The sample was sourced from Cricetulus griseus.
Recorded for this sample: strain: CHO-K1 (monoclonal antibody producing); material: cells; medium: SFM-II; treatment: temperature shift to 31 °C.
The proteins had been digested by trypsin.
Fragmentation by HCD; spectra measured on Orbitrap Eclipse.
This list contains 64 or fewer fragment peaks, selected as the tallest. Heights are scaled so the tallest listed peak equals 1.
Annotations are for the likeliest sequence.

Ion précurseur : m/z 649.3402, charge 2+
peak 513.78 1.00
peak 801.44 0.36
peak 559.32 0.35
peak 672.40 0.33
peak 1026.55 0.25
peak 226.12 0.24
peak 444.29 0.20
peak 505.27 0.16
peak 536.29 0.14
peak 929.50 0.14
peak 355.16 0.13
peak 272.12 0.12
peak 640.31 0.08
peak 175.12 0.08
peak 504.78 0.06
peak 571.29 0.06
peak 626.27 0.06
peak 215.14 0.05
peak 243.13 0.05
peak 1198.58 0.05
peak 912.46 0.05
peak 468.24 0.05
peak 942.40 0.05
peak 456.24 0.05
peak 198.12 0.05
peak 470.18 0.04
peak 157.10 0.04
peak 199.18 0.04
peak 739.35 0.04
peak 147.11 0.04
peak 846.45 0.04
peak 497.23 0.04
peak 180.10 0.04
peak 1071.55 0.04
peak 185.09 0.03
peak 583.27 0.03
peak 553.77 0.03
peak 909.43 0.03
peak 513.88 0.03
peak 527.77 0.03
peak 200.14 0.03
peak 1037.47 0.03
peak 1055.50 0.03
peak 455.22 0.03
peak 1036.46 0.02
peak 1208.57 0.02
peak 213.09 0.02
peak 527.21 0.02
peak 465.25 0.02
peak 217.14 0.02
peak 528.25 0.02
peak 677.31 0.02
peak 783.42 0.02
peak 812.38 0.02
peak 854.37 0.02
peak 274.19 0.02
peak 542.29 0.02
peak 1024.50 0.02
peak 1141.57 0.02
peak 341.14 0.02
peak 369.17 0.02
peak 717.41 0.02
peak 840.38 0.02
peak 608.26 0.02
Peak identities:
175.12 y1 +R
274.19 y2 +V
444.29 y4 +GI
559.32 y5 +N[Deamidated]
672.40 y6 +L
801.44 y7 +E
929.50 y8 +Q
465.25 y8^2
1026.55 y9 +P
513.78 y9^2
1141.57 y10 +D
571.29 y10^2
1198.58 y11 +G
157.10 b2 +VG
272.12 b3 +D
369.17 b4 +P
497.23 b5 +Q
626.27 b6 +E
739.35 b7 +L
1024.50 b10 +N[Deamidated]GI
542.29 y5-NH3
783.42 y7-H2O
456.24 y8-H2O^2
504.78 y9-H2O^2
505.27 y9-NH3^2
608.26 b6-H2O
185.09 internal DP-CO
198.12 internal PQ-CO
213.09 internal DP
215.14 internal EL-CO
226.12 internal PQ
243.13 internal EL
341.14 internal DPQ
355.16 internal PQE
468.24 internal PQEL
470.18 internal DPQE
583.27 internal PQELN[Deamidated]
Top candidate: VGDPQELN[Deamidated]GIVR
Certainty: confident
Matched intensity: 82%; Cleavages seen: 10 of 11; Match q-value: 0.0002